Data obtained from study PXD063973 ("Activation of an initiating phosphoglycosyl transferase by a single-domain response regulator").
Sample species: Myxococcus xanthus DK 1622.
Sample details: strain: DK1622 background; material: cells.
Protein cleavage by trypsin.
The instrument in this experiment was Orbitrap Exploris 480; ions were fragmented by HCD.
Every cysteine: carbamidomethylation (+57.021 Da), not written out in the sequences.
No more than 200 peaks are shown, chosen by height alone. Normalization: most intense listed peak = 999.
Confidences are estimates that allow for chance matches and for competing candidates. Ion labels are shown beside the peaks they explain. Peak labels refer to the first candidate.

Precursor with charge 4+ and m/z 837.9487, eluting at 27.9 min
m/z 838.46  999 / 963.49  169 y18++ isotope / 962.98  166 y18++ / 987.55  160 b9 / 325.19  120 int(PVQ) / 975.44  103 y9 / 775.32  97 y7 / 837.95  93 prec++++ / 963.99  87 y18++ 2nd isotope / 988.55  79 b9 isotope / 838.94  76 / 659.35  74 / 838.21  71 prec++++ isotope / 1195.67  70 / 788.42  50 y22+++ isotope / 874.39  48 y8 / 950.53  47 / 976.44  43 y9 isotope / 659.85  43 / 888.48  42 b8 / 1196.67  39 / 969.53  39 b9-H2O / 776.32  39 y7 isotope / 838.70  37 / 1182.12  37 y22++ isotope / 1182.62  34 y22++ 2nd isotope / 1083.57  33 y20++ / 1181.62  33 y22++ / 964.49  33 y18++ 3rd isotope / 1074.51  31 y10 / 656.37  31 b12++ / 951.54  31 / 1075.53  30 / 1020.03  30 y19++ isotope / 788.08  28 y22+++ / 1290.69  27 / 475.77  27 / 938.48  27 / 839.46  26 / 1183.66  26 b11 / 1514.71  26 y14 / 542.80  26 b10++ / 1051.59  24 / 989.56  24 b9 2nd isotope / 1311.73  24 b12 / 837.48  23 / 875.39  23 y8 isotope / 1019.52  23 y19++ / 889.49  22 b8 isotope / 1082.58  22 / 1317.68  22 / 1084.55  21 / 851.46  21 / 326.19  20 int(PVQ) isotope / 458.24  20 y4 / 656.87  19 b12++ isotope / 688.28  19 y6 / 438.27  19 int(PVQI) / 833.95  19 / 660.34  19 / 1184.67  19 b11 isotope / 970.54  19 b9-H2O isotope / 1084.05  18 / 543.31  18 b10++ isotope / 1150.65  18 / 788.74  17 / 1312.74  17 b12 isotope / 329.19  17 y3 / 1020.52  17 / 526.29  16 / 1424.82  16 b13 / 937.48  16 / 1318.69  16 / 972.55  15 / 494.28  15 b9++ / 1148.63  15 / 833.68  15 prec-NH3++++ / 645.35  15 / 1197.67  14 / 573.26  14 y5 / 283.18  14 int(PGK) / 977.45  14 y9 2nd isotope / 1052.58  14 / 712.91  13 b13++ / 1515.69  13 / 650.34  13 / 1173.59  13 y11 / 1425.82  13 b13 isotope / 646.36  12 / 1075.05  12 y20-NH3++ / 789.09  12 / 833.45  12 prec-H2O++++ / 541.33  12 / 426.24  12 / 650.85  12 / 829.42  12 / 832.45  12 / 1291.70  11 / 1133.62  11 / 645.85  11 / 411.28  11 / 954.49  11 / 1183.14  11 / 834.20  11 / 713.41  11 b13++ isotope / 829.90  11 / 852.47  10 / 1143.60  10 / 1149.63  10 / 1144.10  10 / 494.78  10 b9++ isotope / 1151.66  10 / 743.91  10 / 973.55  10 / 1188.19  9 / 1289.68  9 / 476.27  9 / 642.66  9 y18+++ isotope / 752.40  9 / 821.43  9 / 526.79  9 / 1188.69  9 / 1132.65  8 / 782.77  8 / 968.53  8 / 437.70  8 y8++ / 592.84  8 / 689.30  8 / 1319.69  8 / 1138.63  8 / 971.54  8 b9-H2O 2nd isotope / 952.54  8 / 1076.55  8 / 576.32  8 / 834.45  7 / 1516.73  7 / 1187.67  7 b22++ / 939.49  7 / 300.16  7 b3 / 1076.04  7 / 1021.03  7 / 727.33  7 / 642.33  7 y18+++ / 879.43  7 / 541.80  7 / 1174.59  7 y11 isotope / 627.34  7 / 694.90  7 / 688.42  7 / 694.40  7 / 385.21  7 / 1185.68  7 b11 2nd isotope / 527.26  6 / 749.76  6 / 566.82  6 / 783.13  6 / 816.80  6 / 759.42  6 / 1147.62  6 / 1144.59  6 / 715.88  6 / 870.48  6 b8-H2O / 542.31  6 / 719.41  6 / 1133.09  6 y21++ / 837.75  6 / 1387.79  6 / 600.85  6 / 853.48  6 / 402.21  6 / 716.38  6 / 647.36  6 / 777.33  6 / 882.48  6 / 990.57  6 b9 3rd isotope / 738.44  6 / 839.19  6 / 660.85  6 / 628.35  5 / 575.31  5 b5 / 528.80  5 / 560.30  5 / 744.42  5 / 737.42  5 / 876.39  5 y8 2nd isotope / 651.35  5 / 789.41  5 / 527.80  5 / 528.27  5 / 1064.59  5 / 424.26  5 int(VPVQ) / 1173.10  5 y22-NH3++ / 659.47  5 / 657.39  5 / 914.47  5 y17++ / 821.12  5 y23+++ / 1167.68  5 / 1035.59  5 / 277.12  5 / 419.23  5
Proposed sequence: EGLFKAEIVPVQIPGKKPEDVVTVSDDEGPR - almost certain, 99%
Molecular formula: C149H242N38O49; Calculated mass: 3347.7613 Da; Error: +1.3 ppm; Cleavages seen: 19 of 30; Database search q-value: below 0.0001; Taxon: Myxococcus xanthus